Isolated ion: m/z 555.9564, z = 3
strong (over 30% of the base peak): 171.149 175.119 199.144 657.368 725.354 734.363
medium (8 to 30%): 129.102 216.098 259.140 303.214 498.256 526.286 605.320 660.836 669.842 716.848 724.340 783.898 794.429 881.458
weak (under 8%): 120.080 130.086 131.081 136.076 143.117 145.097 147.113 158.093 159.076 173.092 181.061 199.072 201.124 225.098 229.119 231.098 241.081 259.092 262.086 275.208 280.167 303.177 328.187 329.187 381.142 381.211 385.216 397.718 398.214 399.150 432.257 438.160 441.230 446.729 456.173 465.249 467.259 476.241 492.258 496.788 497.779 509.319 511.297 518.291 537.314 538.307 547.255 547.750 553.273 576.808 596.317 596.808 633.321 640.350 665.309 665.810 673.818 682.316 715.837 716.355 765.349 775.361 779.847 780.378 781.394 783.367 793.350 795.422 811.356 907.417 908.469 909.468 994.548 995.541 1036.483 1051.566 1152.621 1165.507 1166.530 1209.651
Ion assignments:
* 175.119 = y(1) +R
* 303.214 = y(2) +K
* 432.257 = y(3) +E
* 657.368 = y(5) +PQ
* 329.187 = y(5)++
* 794.429 = y(6) +H
* 397.718 = y(6)++
* 881.458 = y(7) +S
* 441.230 = y(7)++
* 994.548 = y(8) +I
* 497.779 = y(8)++
* 1051.566 = y(9) +G
* 526.286 = y(9)++
* 1152.621 = y(10) +T
* 576.808 = y(10)++
* 605.320 = y(11)++ +G
* 669.842 = y(12)++ +E
* 734.363 = y(13)++ +E
* 783.898 = y(14)++ +V
* 199.144 = b(2) +VV
* 328.187 = b(3) +E
* 158.093 = y(1)-NH3
* 596.317 = y(11)-H2O++
* 596.808 = y(11)-NH3++
* 660.836 = y(12)-H2O++
* 725.354 = y(13)-H2O++
* 673.818 = b(13)-NH3++
* 171.149 = a(2)
* 131.081 = internal GT-CO
* 159.076 = internal GT
* 201.124 = internal IS
* 216.098 = internal GTG
* 225.098 = internal SH
* 229.119 = internal VE
* 231.098 = internal EE-CO
* 241.081 = internal EE-H2O
* 259.092 = internal EE
Suggested sequence: VVEEGTGISHPQEKR (very high)
Molecular formula: C70H116N22O25 | Theoretical neutral mass: 1664.8482 Da | Mass error: -0.5 ppm | Backbone bonds with an ion: 13 of 14 | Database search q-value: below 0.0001 | Observed mass: 1664.847 Da | Residues whose order the peaks leave open: P11-Q12

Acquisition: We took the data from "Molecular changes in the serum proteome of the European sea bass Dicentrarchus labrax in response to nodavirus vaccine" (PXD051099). Sampled organism(s): Dicentrarchus labrax. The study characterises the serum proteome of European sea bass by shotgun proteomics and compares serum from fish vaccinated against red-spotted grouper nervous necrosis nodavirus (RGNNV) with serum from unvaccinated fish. Conditions of this sample: material: blood serum. The digesting enzyme was trypsin. The experiment used Orbitrap Exploris 480 as its mass spectrometer.